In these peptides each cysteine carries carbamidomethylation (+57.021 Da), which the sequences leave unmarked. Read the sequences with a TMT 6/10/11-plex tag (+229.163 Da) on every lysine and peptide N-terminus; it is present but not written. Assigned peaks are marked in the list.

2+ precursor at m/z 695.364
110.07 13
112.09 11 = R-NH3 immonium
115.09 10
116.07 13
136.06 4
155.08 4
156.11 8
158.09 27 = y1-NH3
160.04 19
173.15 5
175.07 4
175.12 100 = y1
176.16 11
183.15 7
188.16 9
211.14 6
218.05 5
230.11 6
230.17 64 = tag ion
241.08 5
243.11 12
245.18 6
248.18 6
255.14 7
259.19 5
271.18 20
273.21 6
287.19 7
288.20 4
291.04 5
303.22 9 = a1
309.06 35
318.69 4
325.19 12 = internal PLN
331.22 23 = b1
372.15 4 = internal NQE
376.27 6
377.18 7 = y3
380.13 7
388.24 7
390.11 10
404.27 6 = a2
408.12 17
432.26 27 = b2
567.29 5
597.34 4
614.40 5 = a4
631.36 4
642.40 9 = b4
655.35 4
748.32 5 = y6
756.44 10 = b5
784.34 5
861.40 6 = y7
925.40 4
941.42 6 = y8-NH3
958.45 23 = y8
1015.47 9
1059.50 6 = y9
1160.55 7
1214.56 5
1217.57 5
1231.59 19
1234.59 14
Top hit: TTPLNQESDR [99%]
Modified residues: only the fixed ones | Monoisotopic mass: 1388.7099 Da | Explained intensity: 49% | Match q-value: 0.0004 | From protein: Exportin-7 (XPO7, Q9UIA9) | Position in protein: 958-967 | Observed mass: 1388.713 Da

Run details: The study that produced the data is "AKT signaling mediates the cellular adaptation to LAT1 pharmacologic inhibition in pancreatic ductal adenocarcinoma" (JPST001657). The analysed material came from Homo sapiens. The protease used was trypsin. Instrument for these spectra: Q Exactive.